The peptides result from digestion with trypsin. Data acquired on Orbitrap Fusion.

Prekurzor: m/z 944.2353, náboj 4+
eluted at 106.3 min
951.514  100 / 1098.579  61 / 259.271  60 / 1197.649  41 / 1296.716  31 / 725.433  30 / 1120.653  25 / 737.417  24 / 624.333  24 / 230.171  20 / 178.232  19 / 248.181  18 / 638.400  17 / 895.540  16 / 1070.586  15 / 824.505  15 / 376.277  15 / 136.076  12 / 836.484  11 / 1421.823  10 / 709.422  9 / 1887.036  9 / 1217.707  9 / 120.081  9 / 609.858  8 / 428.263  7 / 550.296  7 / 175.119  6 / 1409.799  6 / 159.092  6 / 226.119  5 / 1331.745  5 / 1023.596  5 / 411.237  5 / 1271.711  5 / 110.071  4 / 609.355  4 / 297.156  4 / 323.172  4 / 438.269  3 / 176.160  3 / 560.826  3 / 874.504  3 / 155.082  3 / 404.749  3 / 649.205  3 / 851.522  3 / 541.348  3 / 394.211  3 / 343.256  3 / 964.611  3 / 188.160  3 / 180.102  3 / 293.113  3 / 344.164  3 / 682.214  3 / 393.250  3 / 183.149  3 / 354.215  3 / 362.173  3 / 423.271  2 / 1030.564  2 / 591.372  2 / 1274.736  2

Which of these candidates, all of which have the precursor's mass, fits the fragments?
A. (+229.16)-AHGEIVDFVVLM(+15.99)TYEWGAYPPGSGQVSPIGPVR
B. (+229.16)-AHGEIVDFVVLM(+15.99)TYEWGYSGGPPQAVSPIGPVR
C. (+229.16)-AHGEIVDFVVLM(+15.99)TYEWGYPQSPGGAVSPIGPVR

Answer: B
b and y ions matched to peaks: 15 for A, 23 for B and 16 for C.

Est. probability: 0.99
Assigned peaks: immonium H (110.071), immonium F (120.081), immonium Y (136.076), GP internal (155.082), immonium W (159.092), y1 (175.119), PQ internal (226.119), whole tag (230.171), YE internal (293.113), PQA internal (297.156), PPQ internal (323.172), y3-NH3 (354.215), VDF internal (362.173), PPQA internal (394.211), y4-NH3 (411.237), y4 (428.263), b2 (438.269), y5 (541.348), y11++ (560.826), y12++ (609.355), b4 (624.333), y6 (638.400), a5 (709.422), y7 (725.433), b5 (737.417), y8 (824.505), b6 (836.484), y9 (895.540), b7 (951.514), y10 (1023.596), a8 (1070.586), b8 (1098.579), y11 (1120.653), b9 (1197.649), y12 (1217.707), y13 (1274.736), b10 (1296.716), y14 (1331.745), b11 (1409.799)